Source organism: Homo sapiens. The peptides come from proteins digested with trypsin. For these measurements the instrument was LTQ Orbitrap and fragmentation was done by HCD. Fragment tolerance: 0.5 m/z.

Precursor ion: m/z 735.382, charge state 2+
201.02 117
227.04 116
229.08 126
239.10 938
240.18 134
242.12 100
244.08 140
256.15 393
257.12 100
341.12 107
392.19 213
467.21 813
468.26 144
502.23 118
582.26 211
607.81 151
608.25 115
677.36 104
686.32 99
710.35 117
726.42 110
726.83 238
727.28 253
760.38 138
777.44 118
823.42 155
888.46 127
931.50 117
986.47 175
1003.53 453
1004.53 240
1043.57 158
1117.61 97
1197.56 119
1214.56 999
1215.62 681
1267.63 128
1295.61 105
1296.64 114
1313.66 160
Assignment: VRPMYLKDYER [0.99]
Bond coverage: 9 of 10 | Source protein: Protein KRI1 homolog (KRI1, Q8N9T8) | Organism: Homo sapiens | Order not shown by the fragments: Y9-E10
Matched peaks: 1214.56 -> y9, 239.10 -> b2-NH3, 467.21 -> y3, 1215.62 -> y9 M+1, 1003.53 -> b8, 256.15 -> b2, 1004.53 -> b8 M+1, 582.26 -> y4, 986.47 -> y7, 823.42 -> y6, 607.81 -> y9 2+, 468.26 -> y3 M+1, 760.38 -> b6, 1267.63 -> a10, 888.46 -> b7, 1197.56 -> y9-NH3, 502.23 -> b8 2+, 710.35 -> y5, 726.42 -> p-H2O 2+, 1295.61 -> b10, 686.32 -> y10 2+, 1117.61 -> y8